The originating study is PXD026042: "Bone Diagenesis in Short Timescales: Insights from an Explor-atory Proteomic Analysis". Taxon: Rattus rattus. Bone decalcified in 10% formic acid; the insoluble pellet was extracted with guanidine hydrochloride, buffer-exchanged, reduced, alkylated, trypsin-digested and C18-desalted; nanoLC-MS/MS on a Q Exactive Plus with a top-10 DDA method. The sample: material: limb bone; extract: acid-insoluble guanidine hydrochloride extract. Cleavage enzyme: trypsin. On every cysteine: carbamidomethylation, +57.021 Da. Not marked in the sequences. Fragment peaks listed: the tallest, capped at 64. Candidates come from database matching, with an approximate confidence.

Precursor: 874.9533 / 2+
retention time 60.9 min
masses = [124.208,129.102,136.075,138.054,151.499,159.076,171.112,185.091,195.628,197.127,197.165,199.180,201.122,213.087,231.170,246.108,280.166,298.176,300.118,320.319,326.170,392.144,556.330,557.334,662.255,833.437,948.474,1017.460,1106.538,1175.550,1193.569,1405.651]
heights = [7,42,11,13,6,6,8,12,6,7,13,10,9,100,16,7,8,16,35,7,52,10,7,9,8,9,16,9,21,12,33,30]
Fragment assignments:
- y(2) +LV, 231.170
- y(5) +PDL, 556.330
- b(5), 557.334
- b(7) +FE, 833.437
- b(8) +D, 948.474
- b(10) +SA, 1106.538
- b(11) +S, 1193.569
- b(13) +PD, 1405.651
- b(11)-H2O, 1175.550
- int(SAS), 246.108
- int(SPD), 300.118
- int(PDL), 326.170
- int(DFE), 392.144
Putative peptide: KILSDFEDSASPDLLV, probability 0.90
Modifications: none
Bond coverage: 7 of 15
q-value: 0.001
Source protein: Matrix extracellular phosphoglycoprotein (Mepe, Q9ES02)
Position in protein: 153-168
Specificity: one end was not made by the enzyme